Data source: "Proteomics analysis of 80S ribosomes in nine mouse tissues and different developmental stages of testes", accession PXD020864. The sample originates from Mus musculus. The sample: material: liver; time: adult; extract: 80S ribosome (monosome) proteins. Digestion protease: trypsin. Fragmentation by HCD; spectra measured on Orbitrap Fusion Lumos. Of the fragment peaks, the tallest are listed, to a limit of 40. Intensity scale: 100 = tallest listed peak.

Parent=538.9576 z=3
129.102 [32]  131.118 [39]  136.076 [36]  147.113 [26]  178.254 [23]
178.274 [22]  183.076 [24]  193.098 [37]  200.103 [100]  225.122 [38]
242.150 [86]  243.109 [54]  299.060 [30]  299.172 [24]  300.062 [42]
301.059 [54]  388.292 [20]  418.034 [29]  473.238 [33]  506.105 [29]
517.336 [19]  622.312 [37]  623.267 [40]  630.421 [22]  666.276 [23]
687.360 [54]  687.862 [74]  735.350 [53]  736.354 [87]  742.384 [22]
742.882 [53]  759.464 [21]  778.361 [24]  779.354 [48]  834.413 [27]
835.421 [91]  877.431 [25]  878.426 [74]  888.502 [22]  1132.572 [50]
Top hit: IQLQDEEELEKLK
Chance of being right: 99%
Mods: none
Molecular formula: C70H119N17O26
Calculated mass: 1613.8512 Da
Error: -0.2 ppm
Matched intensity: 35%
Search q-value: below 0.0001
Protein: Cytochrome P450 4A12A (Cyp4a12a, Q91WL5)
Protein positions: 270-282
Taxon: Mus musculus
Matched peaks:
* 242.150 = b2
* 687.862 = y11^2 M+1
* 687.360 = y11^2
* 742.882 = y12-NH3^2
* 1132.572 = y9
* 225.122 = b2-NH3
* 622.312 = y10-NH3^2
* 129.102 = y1-H2O
* 147.113 = y1
* 630.421 = y5
* 888.502 = y7
* 742.384 = y12-H2O^2
* 759.464 = y6
* 388.292 = y3
* 517.336 = y4